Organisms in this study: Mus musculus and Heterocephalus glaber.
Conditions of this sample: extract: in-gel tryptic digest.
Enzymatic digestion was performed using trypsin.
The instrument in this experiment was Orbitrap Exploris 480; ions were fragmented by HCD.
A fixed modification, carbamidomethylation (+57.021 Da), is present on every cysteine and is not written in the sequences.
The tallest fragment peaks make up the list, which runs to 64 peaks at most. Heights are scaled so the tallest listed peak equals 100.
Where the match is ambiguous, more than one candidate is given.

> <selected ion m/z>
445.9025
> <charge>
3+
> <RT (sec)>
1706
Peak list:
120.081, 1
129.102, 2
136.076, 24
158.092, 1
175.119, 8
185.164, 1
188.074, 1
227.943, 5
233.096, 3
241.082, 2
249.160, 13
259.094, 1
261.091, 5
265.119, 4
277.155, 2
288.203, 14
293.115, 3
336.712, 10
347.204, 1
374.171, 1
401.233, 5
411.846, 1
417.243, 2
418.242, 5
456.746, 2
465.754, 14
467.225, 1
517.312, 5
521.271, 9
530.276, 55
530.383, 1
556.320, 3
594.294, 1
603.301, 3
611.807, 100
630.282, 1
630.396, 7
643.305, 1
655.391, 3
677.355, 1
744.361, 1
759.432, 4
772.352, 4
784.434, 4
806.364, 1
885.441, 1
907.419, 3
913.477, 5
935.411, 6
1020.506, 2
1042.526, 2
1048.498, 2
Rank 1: IYEEEVRELR (99%)
Theoretical neutral mass: 1334.6830 Da
Precursor error: +2.0 ppm
Bonds covered: 8 of 9
Species: Mus musculus
Annotation: {"y1": 175.119, "y2": 288.203, "y3": 417.243, "y5^2": 336.712, "y6^2": 401.233, "y7^2": 465.754, "y8^2": 530.276, "y9^2": 611.807, "b2": 277.155, "b8": 1048.498, "y1-17": 158.092, "y4-17": 556.320, "y5-17": 655.391, "y6-17": 784.434, "y7-17": 913.477, "y7-18^2": 456.746, "y8-17": 1042.526, "y8-18^2": 521.271, "a2": 249.160, "a8": 1020.506, "EE-18 internal": 241.082, "EE internal": 259.094, "YE-28 internal": 265.119, "YE internal": 293.115, "imm Y": 136.076}
Probably co-isolated: MELVAATR, 2+, precursor 445.74. Ions: b2 261.091, y3 347.204, y4 418.242, y5 517.312, y6 630.396, y7 759.432